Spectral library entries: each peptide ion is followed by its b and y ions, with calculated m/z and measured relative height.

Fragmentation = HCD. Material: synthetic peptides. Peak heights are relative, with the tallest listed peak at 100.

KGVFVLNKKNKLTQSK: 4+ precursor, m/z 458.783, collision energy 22
147.113 11 y1
186.124 2 b2
234.145 2 y2
285.192 2 b3
288.671 5 y5(2+)
322.710 1 b6(2+)
352.719 1 y6(2+)
396.907 7 y10(3+)
409.740 5 y7(2+)
419.599 22 b11(3+)
432.261 17 b4
434.602 8 y11(3+)
457.294 31 b12(3+)
463.251 28 y4
467.624 4 y12(3+)
473.788 13 y8(2+)
490.977 2 b13(3+)
507.827 2 b9(2+)
516.647 15 y13(3+)
531.329 23 b5
537.835 8 y9(2+)
549.670 9 y14(3+)
562.674 9 b15(3+)
564.848 4 b10(2+)
568.677 100 y15(3+)
576.335 12 y5
594.857 36 y10(2+)
628.896 5 b11(2+)
651.399 21 y11(2+)
700.933 4 y12(2+)
774.467 8 y13(2+)

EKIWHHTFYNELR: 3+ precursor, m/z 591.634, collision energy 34
175.119 100 y1
258.145 7 b2
288.203 28 y2
371.229 6 b3
540.267 13 y8(2+)
540.275 13 b8(2+)
608.797 18 y9(2+)
694.352 33 y5
694.367 33 b5
701.836 8 y10(2+)
758.378 7 y11(2+)
841.420 25 y6
942.468 31 y7
1079.527 25 y8
1079.542 25 b8

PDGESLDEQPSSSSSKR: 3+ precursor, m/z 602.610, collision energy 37
175.119 22 y1
213.087 24 b2
239.143 2 y4(2+)
270.108 24 b3
282.659 2 y5(2+)
326.175 5 y6(2+)
369.691 3 y7(2+)
390.246 6 y3
399.151 19 b4
418.217 44 y8(2+)
477.278 13 y4
486.183 12 b5
564.310 22 y5
599.267 8 b6
651.342 40 y6
714.294 21 b7
738.374 47 y7
835.427 100 y8
843.337 7 b8
971.395 4 b9

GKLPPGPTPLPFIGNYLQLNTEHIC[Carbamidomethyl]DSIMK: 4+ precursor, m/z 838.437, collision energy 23
147.113 6 y1
186.124 18 b2
278.153 5 y2
299.208 12 b3
374.721 3 b8(2+)
396.261 4 b4
423.248 6 b9(2+)
478.269 9 y4
479.790 17 b10(2+)
502.239 4 y8(2+)
528.316 11 b11(2+)
601.850 17 b12(2+)
658.392 25 b13(2+)
674.305 5 y11(2+)
686.903 9 b14(2+)
717.019 10 y18(3+)
730.847 12 y12(2+)
743.924 5 b15(2+)
748.435 11 b8
753.327 6 y6
794.877 19 y13(2+)
798.392 63 y20(3+)
825.456 16 b16(2+)
851.419 57 y14(2+)
932.950 15 y15(2+)
953.479 4 y25(3+)
958.572 56 b10
989.972 23 y16(2+)
1018.181 14 y27(3+)
1018.482 100 y17(2+)
1075.024 23 y18(2+)
1098.574 3 y29(3+)
1148.559 12 y19(2+)
1197.085 48 y20(2+)
1202.693 15 b12
1253.627 4 y21(2+)
1347.603 4 y11
1460.687 4 y12

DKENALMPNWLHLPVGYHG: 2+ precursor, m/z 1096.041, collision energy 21
213.098 17 y2
433.183 15 y4
629.304 67 y6
671.336 34 b6
742.388 20 y7
802.376 100 b7
879.447 25 y8
974.480 16 y17(2+)
1038.528 27 y18(2+)
1058.525 48 b18(2+)
1389.706 92 y12
1449.694 17 b12
1520.747 25 y13
1562.778 46 b13
1758.900 14 b15